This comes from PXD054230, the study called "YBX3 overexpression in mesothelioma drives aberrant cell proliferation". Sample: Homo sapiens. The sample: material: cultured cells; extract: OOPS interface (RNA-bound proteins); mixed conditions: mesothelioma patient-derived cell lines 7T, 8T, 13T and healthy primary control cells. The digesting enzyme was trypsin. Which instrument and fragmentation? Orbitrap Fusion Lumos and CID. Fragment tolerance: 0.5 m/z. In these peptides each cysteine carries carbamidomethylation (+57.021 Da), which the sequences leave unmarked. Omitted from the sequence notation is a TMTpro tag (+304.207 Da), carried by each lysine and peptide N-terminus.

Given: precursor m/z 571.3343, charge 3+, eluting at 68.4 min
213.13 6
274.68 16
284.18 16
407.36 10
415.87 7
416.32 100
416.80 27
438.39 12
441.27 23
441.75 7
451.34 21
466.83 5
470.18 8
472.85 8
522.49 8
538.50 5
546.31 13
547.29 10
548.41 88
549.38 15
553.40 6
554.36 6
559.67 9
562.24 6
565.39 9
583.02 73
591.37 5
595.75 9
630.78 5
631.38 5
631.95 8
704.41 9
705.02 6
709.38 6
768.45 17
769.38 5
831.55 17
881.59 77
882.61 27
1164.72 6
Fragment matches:
y2(2+): 274.68
y5-18(2+): 407.36
y5(2+): 416.32
b6(2+): 441.27
y1: 451.34
y6(2+): 472.85
y7(2+): 522.49
b8-18(2+): 538.50
y2: 548.41
y2+i: 549.38
precursor-18(3+): 565.39
b9(2+): 583.02
b10(2+): 631.38
b5: 768.45
b5+i: 769.38
y5: 831.55
b6: 881.59
b6+i: 882.61
b9: 1164.72
Assignment: YGSGVLPDAPK (almost certain)
PTMs: only the fixed ones
Formula: C66[13C]14H128N14[15N]4O22
Calculated monoisotopic mass: 1710.9802 Da
Precursor mass error: +0.5 ppm
Matched intensity: 74%
Backbone bonds with an ion: 5 of 10
From protein: RNA polymerase-associated protein RTF1 homolog (RTF1, Q92541)
Protein positions: 624-634
Taxon: Homo sapiens
Neutral mass: 1710.981 Da